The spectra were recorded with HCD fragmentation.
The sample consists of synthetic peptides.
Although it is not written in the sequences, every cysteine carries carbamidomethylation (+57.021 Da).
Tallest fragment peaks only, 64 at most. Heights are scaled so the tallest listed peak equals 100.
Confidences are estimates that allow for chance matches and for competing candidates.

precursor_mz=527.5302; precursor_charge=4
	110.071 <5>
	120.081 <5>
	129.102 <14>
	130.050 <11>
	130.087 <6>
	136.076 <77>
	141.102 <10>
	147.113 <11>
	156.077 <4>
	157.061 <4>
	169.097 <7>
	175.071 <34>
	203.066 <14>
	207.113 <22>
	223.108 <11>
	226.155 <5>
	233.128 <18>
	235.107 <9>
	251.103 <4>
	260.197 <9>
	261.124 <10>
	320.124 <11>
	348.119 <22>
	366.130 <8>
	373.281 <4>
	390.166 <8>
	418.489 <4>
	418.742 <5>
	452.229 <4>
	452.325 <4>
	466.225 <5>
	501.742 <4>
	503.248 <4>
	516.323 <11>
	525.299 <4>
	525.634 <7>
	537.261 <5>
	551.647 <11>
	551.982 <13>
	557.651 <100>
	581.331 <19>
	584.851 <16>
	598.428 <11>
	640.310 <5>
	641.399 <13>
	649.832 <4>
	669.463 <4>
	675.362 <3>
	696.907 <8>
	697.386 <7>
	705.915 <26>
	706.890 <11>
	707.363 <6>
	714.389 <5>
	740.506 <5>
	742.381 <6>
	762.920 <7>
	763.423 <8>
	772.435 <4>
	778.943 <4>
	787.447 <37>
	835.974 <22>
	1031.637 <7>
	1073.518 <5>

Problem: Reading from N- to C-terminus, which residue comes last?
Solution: Lysine, symbol K.

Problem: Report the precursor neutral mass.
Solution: Evaluating 4 × (m/z − 1.00728) gives 2106.092 Da.

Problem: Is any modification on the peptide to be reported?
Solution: Modifications to report: none.

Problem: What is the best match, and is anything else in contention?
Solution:
  DSYAPYELHGPHAAPKLLK (confident)

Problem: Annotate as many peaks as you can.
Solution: 110.071 is immonium H, 129.102 is y1-H2O, 130.087 is y1-NH3, 136.076 is immonium Y, 141.102 is int. AP-CO, 147.113 is y1, 169.097 is int. AP, 175.071 is a2, 203.066 is b2, 207.113 is int. YA-CO, 223.108 is int. SY-CO, 226.155 is int. PK, 233.128 is int. PY-CO, 235.107 is int. YA, 251.103 is int. SY, 260.197 is y2, 261.124 is int. PY, 348.119 is b3-H2O, 366.130 is b3, 373.281 is y3, 390.166 is int. PYE, 452.325 is int. PKLL, 503.248 is int. PYEL, 516.323 is y10²⁺, 525.299 is y14³⁺, 525.634 is y14³⁺ 13C, 557.651 is y15³⁺, 581.331 is y16³⁺, 584.851 is y11²⁺, 598.428 is y5, 640.310 is int. PYELH, 641.399 is y12²⁺, 669.463 is y6, 696.907 is y13-H2O²⁺, 705.915 is y13²⁺, 740.506 is y7, 787.447 is y14²⁺, 835.974 is y15²⁺, 1031.637 is y10

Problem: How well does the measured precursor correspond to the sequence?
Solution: Against the calculated m/z of 527.5297, the error is +0.9 ppm.

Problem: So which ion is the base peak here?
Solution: m/z 557.651 = y15³⁺; the last 15 residues (PYELHGPHAAPKLLK), charge 3+.

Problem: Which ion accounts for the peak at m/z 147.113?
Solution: The annotation at m/z 147.113 is y1, which stands for the last residue (K), charge 1+.